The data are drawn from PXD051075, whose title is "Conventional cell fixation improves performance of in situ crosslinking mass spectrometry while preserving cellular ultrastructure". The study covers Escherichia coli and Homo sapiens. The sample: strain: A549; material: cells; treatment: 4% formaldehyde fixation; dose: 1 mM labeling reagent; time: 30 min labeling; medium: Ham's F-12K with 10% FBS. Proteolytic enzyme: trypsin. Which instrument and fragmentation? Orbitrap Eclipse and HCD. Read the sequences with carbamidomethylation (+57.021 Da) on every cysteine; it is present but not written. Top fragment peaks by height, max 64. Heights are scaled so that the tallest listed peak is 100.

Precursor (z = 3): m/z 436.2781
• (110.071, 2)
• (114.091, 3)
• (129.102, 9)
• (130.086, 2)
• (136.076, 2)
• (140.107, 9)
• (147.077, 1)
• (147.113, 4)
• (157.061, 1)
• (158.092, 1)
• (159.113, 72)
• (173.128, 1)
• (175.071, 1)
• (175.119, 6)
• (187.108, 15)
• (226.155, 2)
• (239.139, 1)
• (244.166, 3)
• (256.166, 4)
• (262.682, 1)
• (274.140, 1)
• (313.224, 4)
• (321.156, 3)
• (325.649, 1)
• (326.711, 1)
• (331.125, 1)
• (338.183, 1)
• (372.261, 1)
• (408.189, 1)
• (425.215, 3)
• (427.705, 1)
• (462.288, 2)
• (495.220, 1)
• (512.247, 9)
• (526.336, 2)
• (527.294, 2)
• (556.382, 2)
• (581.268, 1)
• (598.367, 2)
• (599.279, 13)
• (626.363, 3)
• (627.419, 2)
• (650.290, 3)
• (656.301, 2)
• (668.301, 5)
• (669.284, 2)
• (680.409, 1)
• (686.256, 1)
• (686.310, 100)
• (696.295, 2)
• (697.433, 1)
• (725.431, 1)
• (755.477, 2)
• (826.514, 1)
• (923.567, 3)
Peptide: AK[+56.0262]KPAGAAK[+56.0262]KPK (unlikely, 35%); alternatively none of these (likely, 65%)
Neutral mass: 1305.812 Da
Ion assignments:
147.113,y_1
244.166,y_2
372.261,y_3
556.382,y_4
627.419,y_5
755.477,y_7
826.514,y_8
923.567,y_9
462.288,y_9^2
526.336,y_10^2
256.166,b_2
680.409,b_7
129.102,y_1-18
130.086,y_1-17
226.155,y_2-18
239.139,b_2-17